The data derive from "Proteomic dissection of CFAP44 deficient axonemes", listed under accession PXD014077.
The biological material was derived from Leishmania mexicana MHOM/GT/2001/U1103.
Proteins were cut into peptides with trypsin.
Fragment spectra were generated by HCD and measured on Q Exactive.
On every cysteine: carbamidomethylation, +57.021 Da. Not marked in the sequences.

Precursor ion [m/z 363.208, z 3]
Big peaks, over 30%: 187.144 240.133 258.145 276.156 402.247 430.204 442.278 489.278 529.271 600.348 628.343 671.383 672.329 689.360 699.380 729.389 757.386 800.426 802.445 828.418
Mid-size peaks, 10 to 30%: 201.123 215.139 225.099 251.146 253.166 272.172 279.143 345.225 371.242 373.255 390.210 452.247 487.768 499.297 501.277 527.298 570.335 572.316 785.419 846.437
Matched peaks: 258.15 = y2-H2O, 276.16 = y2, 371.24 = internal TIR, 442.28 = internal ATIR, 452.25 = y7^2+, 487.77 = y8^2+, 499.30 = internal TIRQ, 527.30 = internal IRQE, 672.33 = y5-NH3, 689.36 = y5, 785.42 = y6-NH3, 802.45 = y6
Ranking:
* IATIRQEEK: 99%
Modifications: none; Theoretical neutral mass: 1086.6033 Da; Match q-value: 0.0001; Source protein: Trichohyalin-plectin-homology domain-containing protein (LMXM_36_4910, E9ATS5); Precursor neutral mass: 1086.602 Da; Order taken from the database: R5-E7, E8-K9